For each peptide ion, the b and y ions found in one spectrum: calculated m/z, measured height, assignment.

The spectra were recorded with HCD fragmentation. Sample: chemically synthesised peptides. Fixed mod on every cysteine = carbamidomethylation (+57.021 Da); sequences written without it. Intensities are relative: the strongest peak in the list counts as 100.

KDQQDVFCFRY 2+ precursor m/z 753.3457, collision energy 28
{182.081, 5} = y(1)
{244.129, 34} = b(2)
{338.182, 16} = y(2)
{372.188, 16} = b(3)
{485.251, 23} = y(3)
{500.246, 9} = b(4)
{615.273, 41} = b(5)
{631.785, 6} = y(9)++
{645.281, 52} = y(4)
{662.809, 32} = b(10)++
{714.342, 26} = b(6)
{792.350, 100} = y(5)
{861.410, 11} = b(7)
{891.418, 63} = y(6)
{1006.445, 70} = y(7)
{1021.441, 8} = b(8)
{1134.504, 40} = y(8)
{1168.509, 4} = b(9)
{1262.562, 31} = y(9)
{1377.589, 41} = y(10)

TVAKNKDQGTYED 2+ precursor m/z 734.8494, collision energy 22
{201.123, 24} = b(2)
{263.087, 6} = y(2)
{426.151, 12} = y(3)
{514.298, 7} = b(5)
{584.220, 12} = y(5)
{599.273, 14} = y(10)++
{603.809, 30} = b(11)++
{634.791, 78} = y(11)++
{642.393, 6} = b(6)
{668.331, 100} = b(12)++
{712.278, 30} = y(6)
{757.420, 32} = b(7)
{827.305, 9} = y(7)
{885.479, 12} = b(8)
{1043.548, 18} = b(10)
{1069.443, 28} = y(9)
{1197.538, 10} = y(10)
{1268.575, 14} = y(11)

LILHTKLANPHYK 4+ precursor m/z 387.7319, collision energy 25
{147.113, 18} = y(1)
{227.175, 16} = b(2)
{272.648, 10} = y(4)++
{310.176, 12} = y(2)
{365.188, 3} = y(6)++
{403.556, 55} = y(10)+++
{421.730, 2} = y(7)++
{441.251, 100} = y(11)+++
{447.235, 6} = y(3)
{478.945, 47} = y(12)+++
{485.777, 3} = y(8)++
{536.301, 27} = y(9)++
{544.288, 22} = y(4)
{551.343, 2} = b(10)++
{604.830, 47} = y(10)++
{658.331, 3} = y(5)
{661.372, 15} = y(11)++
{717.914, 1} = y(12)++
{729.368, 8} = y(6)
{842.452, 10} = y(7)
{970.547, 2} = y(8)

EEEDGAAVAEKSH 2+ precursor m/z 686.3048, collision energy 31
{156.077, 32} = y(1)
{243.109, 23} = y(2)
{259.092, 38} = b(2)
{371.204, 37} = y(3)
{435.227, 14} = y(9)++
{492.741, 21} = y(10)++
{500.246, 19} = y(4)
{557.262, 29} = y(11)++
{571.283, 100} = y(5)
{621.784, 14} = y(12)++
{631.221, 13} = b(6)
{670.352, 63} = y(6)
{702.258, 15} = b(7)
{741.389, 82} = y(7)
{812.426, 19} = y(8)
{869.448, 52} = y(9)
{984.474, 25} = y(10)
{1113.517, 21} = y(11)

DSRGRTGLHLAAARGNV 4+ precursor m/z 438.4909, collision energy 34
{118.086, 2} = y(1)
{327.506, 13} = b(9)+++
{365.200, 4} = b(10)+++
{365.683, 3} = b(7)++
{388.879, 3} = b(11)+++
{422.225, 24} = b(8)++
{445.252, 1} = y(4)
{490.755, 100} = b(9)++
{507.278, 3} = b(15)+++
{516.289, 7} = y(5)
{545.292, 6} = b(16)+++
{547.297, 4} = b(10)++
{582.815, 1} = b(11)++
{587.326, 24} = y(6)
{658.363, 24} = y(7)
{771.447, 2} = y(8)

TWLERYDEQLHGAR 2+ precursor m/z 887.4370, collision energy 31
{175.119, 57} = y(1)
{246.156, 6} = y(2)
{288.134, 48} = b(2)
{303.178, 32} = y(3)
{401.218, 12} = b(3)
{440.236, 23} = y(4)
{553.320, 12} = y(5)
{611.280, 4} = b(9)++
{622.810, 54} = y(10)++
{681.379, 35} = y(6)
{686.362, 21} = b(5)
{687.331, 13} = y(11)++
{736.352, 15} = b(11)++
{743.873, 6} = y(12)++
{764.863, 18} = b(12)++
{800.381, 20} = b(13)++
{810.422, 100} = y(7)
{836.913, 9} = y(13)++
{849.425, 9} = b(6)
{925.449, 17} = y(8)
{964.452, 88} = b(7)
{1088.512, 29} = y(9)
{1093.495, 24} = b(8)
{1221.553, 13} = b(9)
{1334.638, 30} = b(10)
{1471.696, 6} = b(11)
{1599.755, 13} = b(13)

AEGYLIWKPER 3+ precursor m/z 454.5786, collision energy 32
{175.119, 19} = y(1)
{201.087, 26} = b(2)
{258.108, 4} = b(3)
{265.158, 2} = y(4)++
{304.162, 2} = y(2)
{358.198, 15} = y(5)++
{401.214, 60} = y(3)
{414.740, 18} = y(6)++
{471.282, 20} = y(7)++
{529.309, 43} = y(4)
{552.814, 6} = y(8)++
{581.324, 32} = y(9)++
{645.846, 7} = y(10)++
{715.389, 100} = y(5)
{828.473, 40} = y(6)
{941.557, 12} = y(7)